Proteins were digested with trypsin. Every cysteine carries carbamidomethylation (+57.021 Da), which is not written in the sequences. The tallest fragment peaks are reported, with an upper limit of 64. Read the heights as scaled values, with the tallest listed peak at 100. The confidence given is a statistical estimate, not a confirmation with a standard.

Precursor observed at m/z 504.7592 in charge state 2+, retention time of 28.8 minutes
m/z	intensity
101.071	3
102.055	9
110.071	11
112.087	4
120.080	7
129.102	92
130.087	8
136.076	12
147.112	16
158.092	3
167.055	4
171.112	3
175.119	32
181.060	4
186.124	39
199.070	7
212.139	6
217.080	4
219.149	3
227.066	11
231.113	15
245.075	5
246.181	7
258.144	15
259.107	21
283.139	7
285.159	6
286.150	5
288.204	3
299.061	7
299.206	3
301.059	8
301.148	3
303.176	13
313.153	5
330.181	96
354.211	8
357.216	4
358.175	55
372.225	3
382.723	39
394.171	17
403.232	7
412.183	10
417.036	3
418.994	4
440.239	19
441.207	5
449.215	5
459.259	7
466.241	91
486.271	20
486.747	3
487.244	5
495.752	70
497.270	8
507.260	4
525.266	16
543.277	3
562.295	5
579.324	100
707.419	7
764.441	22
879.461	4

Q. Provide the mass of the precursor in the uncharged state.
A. The neutral mass is 1007.504 Da, from (m/z − 1.00728) × 2.

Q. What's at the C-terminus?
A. R, that is, arginine.

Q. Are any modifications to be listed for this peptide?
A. No, none.

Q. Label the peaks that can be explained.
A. imm(Q) (101.071) | a(1) (102.055) | imm(R-NH3) (112.087) | imm(Y) (136.076) | y(1)-NH3 (158.092) | y(1) (175.119) | internal GK (186.124) | a(2) (217.080) | b(2)-H2O (227.066) | b(2) (245.075) | y(2)-NH3 (286.150) | internal GKI (299.206) | internal DGK (301.148) | y(2) (303.176) | y(5)²⁺ (354.211) | y(6)²⁺ (382.723) | b(4)-H2O (412.183) | y(7)²⁺ (440.239) | y(3)-NH3 (449.215) | y(3) (466.241) | p-H2O²⁺ (495.752) | b(5)-H2O (525.266) | b(5) (543.277) | y(4)-NH3 (562.295) | y(4) (579.324) | y(5) (707.419) | y(6) (764.441) | y(7) (879.461)

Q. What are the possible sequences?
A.
1) EDGKIYQR: 0.99

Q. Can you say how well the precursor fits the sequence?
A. Calculated m/z 504.7591 implies an error of +0.2 ppm.

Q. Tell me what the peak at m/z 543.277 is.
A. The signal at m/z 543.277 corresponds to b(5), namely the first 5 residues (EDGKI), charge 1+.

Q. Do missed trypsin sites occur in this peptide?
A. 1 found, after K4.

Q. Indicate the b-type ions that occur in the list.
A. b2 and b5.